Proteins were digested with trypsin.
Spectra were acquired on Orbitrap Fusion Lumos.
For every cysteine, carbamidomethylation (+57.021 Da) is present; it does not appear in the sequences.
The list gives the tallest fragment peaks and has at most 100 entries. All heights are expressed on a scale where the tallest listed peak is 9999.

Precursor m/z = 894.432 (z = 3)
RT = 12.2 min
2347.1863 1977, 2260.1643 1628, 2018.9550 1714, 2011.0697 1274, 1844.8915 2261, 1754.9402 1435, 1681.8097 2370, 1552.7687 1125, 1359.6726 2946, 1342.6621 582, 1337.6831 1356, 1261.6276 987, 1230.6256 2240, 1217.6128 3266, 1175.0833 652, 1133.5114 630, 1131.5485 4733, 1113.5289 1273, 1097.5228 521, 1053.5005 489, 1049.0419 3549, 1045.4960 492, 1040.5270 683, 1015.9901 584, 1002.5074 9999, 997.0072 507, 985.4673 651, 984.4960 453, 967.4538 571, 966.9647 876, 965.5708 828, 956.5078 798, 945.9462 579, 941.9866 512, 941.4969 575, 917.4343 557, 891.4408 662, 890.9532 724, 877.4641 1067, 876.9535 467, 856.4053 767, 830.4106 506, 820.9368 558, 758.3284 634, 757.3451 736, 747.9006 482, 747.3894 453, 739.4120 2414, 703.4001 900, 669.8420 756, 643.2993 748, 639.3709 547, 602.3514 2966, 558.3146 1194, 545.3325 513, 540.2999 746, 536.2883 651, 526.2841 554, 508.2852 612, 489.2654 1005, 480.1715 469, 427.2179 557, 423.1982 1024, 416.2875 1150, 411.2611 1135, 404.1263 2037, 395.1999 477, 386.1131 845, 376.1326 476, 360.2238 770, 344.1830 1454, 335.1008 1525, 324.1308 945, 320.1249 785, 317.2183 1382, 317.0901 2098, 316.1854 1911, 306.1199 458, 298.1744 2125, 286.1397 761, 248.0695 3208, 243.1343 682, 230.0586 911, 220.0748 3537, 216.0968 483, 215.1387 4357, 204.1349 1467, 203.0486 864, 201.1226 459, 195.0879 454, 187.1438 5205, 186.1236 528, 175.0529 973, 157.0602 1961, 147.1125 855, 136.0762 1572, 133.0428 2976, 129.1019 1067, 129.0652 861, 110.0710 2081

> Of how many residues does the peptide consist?
Its length is 23 residues.

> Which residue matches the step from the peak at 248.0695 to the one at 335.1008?
The residue mass of serine (S) is 87.0320, which matches the gap of 87.0313.

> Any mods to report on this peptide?
None to report.

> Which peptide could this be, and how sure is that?
CSSSYSQQIFRPCDLIHGEVLGK (0.99)

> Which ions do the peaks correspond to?
imm. H 110.0710, y1-H2O 129.1019, a1 133.0428, imm. Y 136.0762, y1 147.1125, y2-H2O 186.1236, y2 204.1349, a2 220.0748, b2-H2O 230.0586, b2 248.0695, int(GEV) 286.1397, int(HGE-H2O) 306.1199, b3-H2O 317.0901, y3 317.2183, int(HGE) 324.1308, b3 335.1008, b4-H2O 404.1263, y4 416.2875, int(HGEV) 423.1982, y5 545.3325, y6 602.3514, y7 739.4120, y13++ 747.3894, y14++ 820.9368, y15++ 877.4641, y16++ 941.4969, y9 965.5708, y17-NH3++ 997.0072, y18-NH3++ 1040.5270, y18++ 1049.0419, b19++ 1133.5114, y21++ 1217.6128, y12 1337.6831, y19 2260.1643, y20 2347.1863

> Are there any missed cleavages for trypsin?
No missed sites.

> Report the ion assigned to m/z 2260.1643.
The signal at m/z 2260.1643 corresponds to y19, namely the last 19 residues (YSQQIFRPCDLIHGEVLGK), charge 1+.